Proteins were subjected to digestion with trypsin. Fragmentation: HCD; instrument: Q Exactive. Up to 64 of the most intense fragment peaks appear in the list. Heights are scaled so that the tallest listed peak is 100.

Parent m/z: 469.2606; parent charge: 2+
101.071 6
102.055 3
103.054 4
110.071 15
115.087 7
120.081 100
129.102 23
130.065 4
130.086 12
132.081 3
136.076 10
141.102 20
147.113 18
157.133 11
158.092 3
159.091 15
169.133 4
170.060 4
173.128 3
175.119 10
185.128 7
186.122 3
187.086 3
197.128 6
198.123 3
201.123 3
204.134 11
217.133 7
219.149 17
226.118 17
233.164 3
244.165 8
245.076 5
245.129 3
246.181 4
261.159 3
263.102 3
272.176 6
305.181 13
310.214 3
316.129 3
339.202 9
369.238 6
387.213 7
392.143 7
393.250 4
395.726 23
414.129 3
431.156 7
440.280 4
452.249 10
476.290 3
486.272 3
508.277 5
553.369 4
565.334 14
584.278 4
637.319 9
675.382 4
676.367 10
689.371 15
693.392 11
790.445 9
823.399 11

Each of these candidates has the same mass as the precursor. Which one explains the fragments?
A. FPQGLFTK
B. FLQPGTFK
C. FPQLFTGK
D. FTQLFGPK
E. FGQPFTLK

Choice C (FPQLFTGK). The matched b and y ions number 6 for A, 6 for B, 10 for C, 4 for D and 3 for E.

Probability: 99%
Peak labels: [(120.081, "immonium F"), (129.102, "y1-H2O"), (395.726, "y7++"), (147.113, "y1"), (226.118, "PQ internal"), (565.334, "y5"), (305.181, "y3"), (130.086, "y1-NH3"), (693.392, "y6"), (204.134, "y2"), (452.249, "y4"), (676.367, "y6-NH3"), (790.445, "y7"), (339.202, "PQL internal"), (387.213, "y7-NH3++"), (217.133, "a2"), (101.071, "immonium Q"), (675.382, "y6-H2O"), (245.129, "b2"), (198.123, "PQ-CO internal"), (486.272, "b4"), (233.164, "LF-CO internal"), (261.159, "LF internal"), (186.122, "y2-H2O")]